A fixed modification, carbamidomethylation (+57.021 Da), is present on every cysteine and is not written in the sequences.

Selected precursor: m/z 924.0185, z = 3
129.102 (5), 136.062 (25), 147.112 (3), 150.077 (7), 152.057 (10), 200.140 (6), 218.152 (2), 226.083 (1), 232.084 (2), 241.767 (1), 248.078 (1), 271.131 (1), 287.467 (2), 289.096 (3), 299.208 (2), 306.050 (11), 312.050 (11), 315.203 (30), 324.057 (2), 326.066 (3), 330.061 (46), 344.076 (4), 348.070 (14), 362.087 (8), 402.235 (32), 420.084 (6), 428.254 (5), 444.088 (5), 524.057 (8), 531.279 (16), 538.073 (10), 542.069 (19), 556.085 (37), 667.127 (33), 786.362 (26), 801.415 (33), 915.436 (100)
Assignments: 129.102 [y1-H2O], 147.112 [y1], 200.140 [b2], 218.152 [y2], 289.096 [internal-CQ], 299.208 [b3], 315.203 [y3], 402.235 [y4], 428.254 [b4], 531.279 [y5], 786.362 [y8-H3PO4], 801.415 [b9]
First choice: AKVEGSTGANCQEES[Phospho]EES[Phospho]GEESPAK
Estimated confidence: 75%
Not ruled out: AKVEGS[Phospho]TGANCQEESEES[Phospho]GEESPAK (10%)
The doubt is over which residue is modified.
From protein: HIRA-interacting protein 3 (Hirip3, Q8BLH7)
Position in protein: 217-241
Precursor neutral mass: 2769.034 Da

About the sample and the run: Organism of origin: Mus musculus. Sample details: extract: TiO2 phosphopeptide enrichment. Protease used: trypsin. Spectra from Q Exactive Plus.